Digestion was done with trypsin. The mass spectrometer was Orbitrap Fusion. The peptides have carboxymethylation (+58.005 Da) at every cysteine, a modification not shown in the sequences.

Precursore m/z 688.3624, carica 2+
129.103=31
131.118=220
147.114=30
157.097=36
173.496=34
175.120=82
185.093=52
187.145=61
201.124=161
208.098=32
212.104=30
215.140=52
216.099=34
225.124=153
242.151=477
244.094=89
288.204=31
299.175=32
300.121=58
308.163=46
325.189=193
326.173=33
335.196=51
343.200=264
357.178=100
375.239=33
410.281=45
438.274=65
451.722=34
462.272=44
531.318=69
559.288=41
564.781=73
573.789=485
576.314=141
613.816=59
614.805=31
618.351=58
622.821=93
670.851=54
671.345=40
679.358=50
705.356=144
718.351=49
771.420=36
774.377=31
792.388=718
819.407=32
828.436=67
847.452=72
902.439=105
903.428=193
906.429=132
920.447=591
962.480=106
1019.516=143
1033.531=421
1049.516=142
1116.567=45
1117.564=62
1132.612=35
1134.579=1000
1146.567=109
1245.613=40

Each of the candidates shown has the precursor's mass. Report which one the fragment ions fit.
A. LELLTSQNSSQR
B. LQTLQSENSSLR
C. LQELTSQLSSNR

LQTLQSENSSLR, listed as B. The counts of b and y ions that match are 1 for A, 12 for B and 4 for C.

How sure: 0.99
Fragment matches:
y1+ 175.120
y2+ 288.204
y3+ 375.239
y4+ 462.272
y5+ 576.314
y6+ 705.356
y7+ 792.388
y8+ 920.447
y9+ 1033.531
y10+ 1134.579
b2+ 242.151
b3+ 343.200
y5-NH3+ 559.288
y7-H2O+ 774.377
y8-H2O+ 902.439
y8-NH3+ 903.428
y8-H2O++ 451.722
y10-H2O+ 1116.567
y10-NH3+ 1117.564
y11-NH3+ 1245.613
y11-H2O++ 622.821
b2-NH3+ 225.124
b3-H2O+ 325.189
b3-NH3+ 326.173
b4-H2O+ 438.274
precursor-H2O++ 679.358
internal TL-CO 187.145
internal SL 201.124
internal TL 215.140
internal QS 216.099
internal EN 244.094
Probable second peptide in the scan: DIPSDTQSPVSTK (2+), giving y1+ 147.114, y3+ 335.196, y5+ 531.318, y6+ 618.351, y8+ 847.452, y9+ 962.480, y10+ 1049.516, y11+ 1146.567